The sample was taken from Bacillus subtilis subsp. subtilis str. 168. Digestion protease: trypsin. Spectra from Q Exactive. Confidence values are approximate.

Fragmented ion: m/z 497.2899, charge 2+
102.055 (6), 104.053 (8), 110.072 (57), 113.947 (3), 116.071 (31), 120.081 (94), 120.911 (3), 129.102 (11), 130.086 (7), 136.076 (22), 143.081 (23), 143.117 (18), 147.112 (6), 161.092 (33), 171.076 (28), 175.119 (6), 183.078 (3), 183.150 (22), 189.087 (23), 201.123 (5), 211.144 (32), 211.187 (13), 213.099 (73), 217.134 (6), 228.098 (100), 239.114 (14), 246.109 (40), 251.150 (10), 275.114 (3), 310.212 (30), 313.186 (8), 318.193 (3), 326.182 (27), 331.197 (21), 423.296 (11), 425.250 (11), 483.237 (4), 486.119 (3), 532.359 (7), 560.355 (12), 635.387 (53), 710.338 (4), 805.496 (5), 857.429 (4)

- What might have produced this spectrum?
  - STGLPLVLHG, 99%

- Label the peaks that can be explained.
    213.099 y2
  326.182 y3
  425.250 y4
  635.387 y6
  805.496 y8
  189.087 b2
  246.109 b3
  171.076 b2-H2O
  228.098 b3-H2O
  161.092 a2
  183.150 LP-CO internal
  211.144 LP internal
  251.150 LH internal
  310.212 PLV internal
  423.296 LPLV internal
  560.355 PLVLH internal
  110.072 Imm-H